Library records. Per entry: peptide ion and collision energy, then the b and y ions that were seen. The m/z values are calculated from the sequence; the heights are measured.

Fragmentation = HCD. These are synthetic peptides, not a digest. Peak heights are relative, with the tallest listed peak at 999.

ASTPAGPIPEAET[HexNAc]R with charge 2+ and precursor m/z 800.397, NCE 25
260.124 10 b3
428.214 40 b5
479.246 20 y2
485.235 50 b6
558.283 10 y8++
586.793 40 y9++
670.838 999 y11++
679.326 20 y4
695.372 90 b8
721.362 180 y12++
905.421 320 y6
1115.558 220 y8
1172.579 170 y9
1243.616 30 y10
1340.669 70 y11

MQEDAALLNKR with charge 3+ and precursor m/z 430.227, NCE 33
175.119 270 y1
260.106 140 b2
265.674 60 y4++
303.214 110 y2
322.216 150 y5++
357.735 170 y6++
389.149 20 b3
393.253 230 y7++
417.257 569 y3
450.767 140 y8++
515.288 160 y9++
530.341 999 y4
575.213 40 b5
579.317 50 y10++
643.425 699 y5
646.250 40 b6
714.462 410 y6
785.499 250 y7
900.526 210 y8
1029.569 60 y9

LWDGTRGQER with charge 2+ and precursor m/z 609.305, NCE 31
175.119 187 y1
402.210 999 y7++
786.389 125 b7
1043.490 125 b9

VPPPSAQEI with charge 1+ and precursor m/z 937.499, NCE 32
197.128 160 b2
294.181 60 b3
478.266 10 b5
549.303 50 b6
644.325 120 y6
677.362 40 b7
741.378 999 y7
806.404 60 b8
838.430 819 y8